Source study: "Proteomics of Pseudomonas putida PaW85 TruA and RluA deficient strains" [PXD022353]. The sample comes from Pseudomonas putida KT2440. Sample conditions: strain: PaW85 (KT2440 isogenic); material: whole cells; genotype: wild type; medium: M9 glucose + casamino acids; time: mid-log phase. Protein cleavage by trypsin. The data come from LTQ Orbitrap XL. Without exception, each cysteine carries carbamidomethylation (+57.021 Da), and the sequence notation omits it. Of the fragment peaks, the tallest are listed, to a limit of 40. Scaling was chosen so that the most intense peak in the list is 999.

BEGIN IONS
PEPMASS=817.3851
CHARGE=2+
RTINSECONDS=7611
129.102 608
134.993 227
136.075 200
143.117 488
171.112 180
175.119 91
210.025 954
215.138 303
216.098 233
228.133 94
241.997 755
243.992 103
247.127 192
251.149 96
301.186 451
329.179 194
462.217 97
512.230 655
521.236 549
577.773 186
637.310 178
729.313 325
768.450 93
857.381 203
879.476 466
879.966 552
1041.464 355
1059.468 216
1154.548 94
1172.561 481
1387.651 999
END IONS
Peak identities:
- 247.127: y2
- 462.217: y5
- 251.149: b2
- 729.313: b6
- 857.381: b7
- 1059.468: b9
- 1172.561: b10
- 637.310: b11^2+
- 1387.651: b13
- 1041.464: b9-H2O
- 521.236: b9-H2O^2+
- 1154.548: b10-H2O
- 577.773: b10-H2O^2+
- 216.098: internal-TGG
- 228.133: internal-GGI
- 329.179: internal-LTGG
- 136.075: immonium Y
ID: HLDYAEQTTLTGGID (confident, 99%)
Mods: none
Formula: C70H108N18O27
Theoretical neutral mass: 1632.7631 Da
Mass error: -4.6 ppm
Explained intensity: 44%
Cleavages seen: 7 of 14
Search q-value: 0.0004
Protein match: Octanoyltransferase (lipB, Q88DM4)
Residues: 202-216
Taxon: Pseudomonas putida
Observed mass: 1632.756 Da